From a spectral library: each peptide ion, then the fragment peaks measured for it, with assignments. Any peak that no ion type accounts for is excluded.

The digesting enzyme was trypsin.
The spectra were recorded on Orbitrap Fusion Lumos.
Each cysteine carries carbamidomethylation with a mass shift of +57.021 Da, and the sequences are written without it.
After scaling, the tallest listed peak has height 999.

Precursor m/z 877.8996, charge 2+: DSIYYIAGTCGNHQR
136.07	189 Y immonium
175.12	49 y1
203.07	56 b2
288.16	60 a3
298.14	503 b3-H2O
316.15	293 b3
327.13	101 internal YY
479.21	232 b4
500.72	80 y9++
611.30	75 y5
624.27	49 b5-H2O
642.28	98 b5
771.33	96 y6
872.37	65 y7
912.38	47 y8-NH3
929.40	697 y8
983.42	67 y9-NH3
1000.44	999 y9
1113.52	542 y10
1276.58	430 y11
1422.61	49 y12-NH3
1439.66	177 y12
Certainty: almost certain

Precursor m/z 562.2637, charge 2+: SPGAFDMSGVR
101.07	22 internal GA-CO
120.08	62 F immonium
127.09	19 internal PG-CO
129.07	10 internal GA
155.08	97 internal PG
157.10	321 a2
175.12	75 y1
185.09	167 b2
224.10	80 b3-H2O
226.12	112 internal PGA
242.11	286 b3
263.10	21 internal FD
285.15	116 a4
295.14	50 b4-H2O
313.15	130 b4
331.21	38 y3
373.19	24 internal PGAF
401.21	18 y4-NH3
418.24	102 y4
432.22	33 a5
442.21	23 b5-H2O
460.22	30 b5
488.21	47 internal PGAFD
532.25	11 y5-NH3
549.28	385 y5
575.24	16 b6
647.28	14 y6-NH3
664.31	401 y6
794.35	14 y7-NH3
811.37	713 y7
882.41	320 y8
921.42	11 y9-H2O
922.41	20 y9-NH3
939.43	999 y9
1018.47	16 y10-H2O
1036.49	565 y10
1123.51	104 precursor
Certainty: almost certain